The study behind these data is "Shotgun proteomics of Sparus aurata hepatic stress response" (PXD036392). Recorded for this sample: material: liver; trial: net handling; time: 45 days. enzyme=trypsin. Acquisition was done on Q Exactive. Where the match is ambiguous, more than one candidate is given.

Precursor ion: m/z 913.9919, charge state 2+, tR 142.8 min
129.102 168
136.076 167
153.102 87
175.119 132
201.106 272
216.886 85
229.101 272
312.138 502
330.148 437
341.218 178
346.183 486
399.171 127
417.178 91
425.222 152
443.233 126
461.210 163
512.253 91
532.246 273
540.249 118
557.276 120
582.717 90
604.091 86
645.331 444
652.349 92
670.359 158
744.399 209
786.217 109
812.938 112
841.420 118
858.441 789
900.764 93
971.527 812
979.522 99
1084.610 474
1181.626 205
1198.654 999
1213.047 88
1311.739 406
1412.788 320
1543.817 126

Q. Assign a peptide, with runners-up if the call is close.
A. VSPMTINLINVLADNGR
Confidence: firm, 99%

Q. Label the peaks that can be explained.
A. 175.119 (y1+) | 201.106 (int(PM-CO)) | 229.101 (int(PM)) | 312.138 (int(PMT-H2O)) | 330.148 (int(PMT)) | 341.218 (int(INL)) | 346.183 (y3+) | 417.178 (int(SPMT)) | 443.233 (int(PMTI)) | 461.210 (y4+) | 532.246 (y5+) | 557.276 (int(PMTIN)) | 645.331 (y6+) | 670.359 (int(PMTINL)) | 744.399 (y7+) | 841.420 (y8-NH3+) | 858.441 (y8+) | 971.527 (y9+) | 1084.610 (y10+) | 1181.626 (y11-NH3+) | 1198.654 (y11+) | 1311.739 (y12+) | 1412.788 (y13+) | 1543.817 (y14+)